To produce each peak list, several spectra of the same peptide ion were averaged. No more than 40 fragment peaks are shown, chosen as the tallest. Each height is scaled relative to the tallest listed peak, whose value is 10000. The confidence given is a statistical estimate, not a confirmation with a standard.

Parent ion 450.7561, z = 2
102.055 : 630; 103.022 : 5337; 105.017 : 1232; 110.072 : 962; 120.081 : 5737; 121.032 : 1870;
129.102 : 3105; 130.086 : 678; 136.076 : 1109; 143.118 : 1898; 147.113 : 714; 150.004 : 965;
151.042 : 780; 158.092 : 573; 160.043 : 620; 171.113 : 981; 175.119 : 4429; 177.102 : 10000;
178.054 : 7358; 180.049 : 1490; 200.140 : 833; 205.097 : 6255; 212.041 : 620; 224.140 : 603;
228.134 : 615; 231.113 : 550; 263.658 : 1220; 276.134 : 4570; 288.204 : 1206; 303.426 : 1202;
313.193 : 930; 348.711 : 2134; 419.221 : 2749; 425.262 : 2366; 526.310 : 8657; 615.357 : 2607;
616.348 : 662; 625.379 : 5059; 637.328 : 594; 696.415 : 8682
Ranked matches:
1) GFAVTHIR | almost certain, 99%
Modifications: none
Monoisotopic mass: 899.4977 Da
Share of listed intensity explained: 64%
Backbone bonds with an ion: 6 of 7
Order not shown by the fragments: G1-F2
Peaks accounted for: 175.119 [y1+], 288.204 [y2+], 425.262 [y3+], 526.310 [y4+], 263.658 [y4++], 625.379 [y5+], 313.193 [y5++], 696.415 [y6+], 348.711 [y6++], 205.097 [b2+], 276.134 [b3+], 158.092 [y1-NH3+], 177.102 [a2+], 143.118 [internal AV-CO], 171.113 [internal AV], 110.072 [H immonium], 120.081 [F immonium]

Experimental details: The biological source of the sample is Escherichia coli. Method used for fragmentation: HCD.